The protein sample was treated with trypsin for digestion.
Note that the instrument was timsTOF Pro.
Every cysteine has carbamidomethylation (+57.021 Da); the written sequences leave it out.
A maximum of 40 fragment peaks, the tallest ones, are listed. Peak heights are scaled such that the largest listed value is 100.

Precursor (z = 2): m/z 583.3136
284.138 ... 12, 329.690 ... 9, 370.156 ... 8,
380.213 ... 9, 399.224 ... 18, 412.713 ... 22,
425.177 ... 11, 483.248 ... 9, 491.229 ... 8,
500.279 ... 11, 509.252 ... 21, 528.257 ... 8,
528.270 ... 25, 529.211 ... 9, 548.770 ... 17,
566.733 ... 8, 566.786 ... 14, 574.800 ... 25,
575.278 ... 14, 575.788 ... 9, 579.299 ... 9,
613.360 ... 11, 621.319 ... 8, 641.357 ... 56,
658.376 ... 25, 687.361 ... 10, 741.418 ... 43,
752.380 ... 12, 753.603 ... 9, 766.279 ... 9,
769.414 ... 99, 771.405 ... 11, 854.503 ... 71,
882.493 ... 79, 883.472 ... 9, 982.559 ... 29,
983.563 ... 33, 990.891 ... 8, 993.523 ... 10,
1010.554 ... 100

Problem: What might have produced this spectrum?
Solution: RLEELQLQH
Certainty: firm, 99%

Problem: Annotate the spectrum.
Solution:
- b8, 1010.55
- b6, 769.41
- b7, 882.49
- a7, 854.50
- b5, 641.36
- a6, 741.42
- a8 M+1, 983.56
- a8, 982.56
- b4, 528.27
- prec-NH3^2, 574.80
- b6-NH3, 752.38
- y2, 284.14
- a5, 613.36
- a4, 500.28
- b8-NH3, 993.52

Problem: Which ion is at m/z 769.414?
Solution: m/z 769.414 is identified as b6, representing the first 6 residues (RLEELQ), charge 1+.

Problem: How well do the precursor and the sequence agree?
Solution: Theoretical m/z = 583.3198, thus error = -10.7 ppm.